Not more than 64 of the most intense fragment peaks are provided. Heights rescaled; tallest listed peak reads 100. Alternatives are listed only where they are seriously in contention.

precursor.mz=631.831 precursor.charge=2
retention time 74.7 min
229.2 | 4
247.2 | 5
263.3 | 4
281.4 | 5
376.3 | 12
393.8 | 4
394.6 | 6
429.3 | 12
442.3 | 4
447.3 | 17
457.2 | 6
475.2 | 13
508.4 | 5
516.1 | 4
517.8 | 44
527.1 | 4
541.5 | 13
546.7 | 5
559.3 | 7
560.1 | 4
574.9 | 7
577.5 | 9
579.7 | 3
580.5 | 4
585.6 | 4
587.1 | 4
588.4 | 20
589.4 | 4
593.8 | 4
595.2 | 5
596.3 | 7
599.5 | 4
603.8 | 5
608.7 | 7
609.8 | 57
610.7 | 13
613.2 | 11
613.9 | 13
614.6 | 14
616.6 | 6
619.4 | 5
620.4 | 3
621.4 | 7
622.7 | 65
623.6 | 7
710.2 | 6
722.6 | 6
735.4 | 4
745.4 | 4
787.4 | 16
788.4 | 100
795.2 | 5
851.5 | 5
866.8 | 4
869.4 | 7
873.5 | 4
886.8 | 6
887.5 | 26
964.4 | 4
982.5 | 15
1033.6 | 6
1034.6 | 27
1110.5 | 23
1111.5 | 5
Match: LDFVC[Carbamidomethyl]SFLQK[Label:13C(6)] [very high, 99%]
Cleavages seen: 7 of 9
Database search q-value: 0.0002
Protein match: Nuclear mitotic apparatus protein 1 (Numa1, E9Q7G0)
Position in protein: 61-70
Ions assigned:
788.4 y6
622.7 p-H2O++
517.8 y8++
1034.6 y8
887.5 y7
1110.5 b9
447.3 a4
982.5 b8
541.5 y4
475.2 b4
376.3 b3
869.4 b7
457.2 b4-H2O
851.5 b7-H2O
1111.5 b9 isotope
281.4 y2
229.2 b2
263.3 y2-H2O

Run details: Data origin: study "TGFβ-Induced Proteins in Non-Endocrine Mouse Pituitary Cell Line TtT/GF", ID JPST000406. The sample material stems from Mus musculus. Sample conditions: strain: TtT/GF; material: cultured cells; silac mix: vehicle (light) and SB431542 TGFβ receptor I inhibitor (heavy); fraction: fraction 21. The peptides come from proteins digested with trypsin. The spectra were recorded on LTQ Orbitrap. Expect fragment mass errors of up to 0.5 m/z.